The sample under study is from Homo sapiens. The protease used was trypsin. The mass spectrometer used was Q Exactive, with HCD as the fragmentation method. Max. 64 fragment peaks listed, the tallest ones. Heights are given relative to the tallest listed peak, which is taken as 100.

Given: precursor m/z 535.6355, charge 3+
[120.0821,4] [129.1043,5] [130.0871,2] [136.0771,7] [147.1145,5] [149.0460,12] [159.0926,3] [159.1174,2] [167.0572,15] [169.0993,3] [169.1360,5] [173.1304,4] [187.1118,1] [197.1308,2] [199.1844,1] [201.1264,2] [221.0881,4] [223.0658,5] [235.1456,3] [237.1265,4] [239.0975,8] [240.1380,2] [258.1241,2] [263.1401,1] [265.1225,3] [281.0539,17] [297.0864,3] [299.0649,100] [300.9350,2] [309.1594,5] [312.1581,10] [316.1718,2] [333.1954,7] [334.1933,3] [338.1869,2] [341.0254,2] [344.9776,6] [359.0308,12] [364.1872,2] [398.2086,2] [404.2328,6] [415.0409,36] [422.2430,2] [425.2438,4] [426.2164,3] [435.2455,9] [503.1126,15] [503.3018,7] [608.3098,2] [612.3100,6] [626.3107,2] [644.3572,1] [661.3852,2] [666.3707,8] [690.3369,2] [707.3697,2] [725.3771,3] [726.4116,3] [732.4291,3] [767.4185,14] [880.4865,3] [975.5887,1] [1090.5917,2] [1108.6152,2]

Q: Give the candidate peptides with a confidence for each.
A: VSNPVDILTYVAWK
Reliability: 0.99

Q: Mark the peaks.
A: y1-18 129.1043 | y1-17 130.0871 | imm. Y 136.0771 | y1 147.1145 | imm. W 159.0926 | a2 159.1174 | b2-18 169.0993 | b2 187.1118 | internal PVD 312.1581 | y2-17 316.1718 | y2 333.1954 | b4 398.2086 | y3 404.2328 | internal PVDI 425.2438 | y4 503.3018 | b6 612.3100 | y11-17^2+ 644.3572 | y5 666.3707 | b7-18 707.3697 | y6 767.4185 | y8-18 975.5887 | y9-18 1090.5917 | y9 1108.6152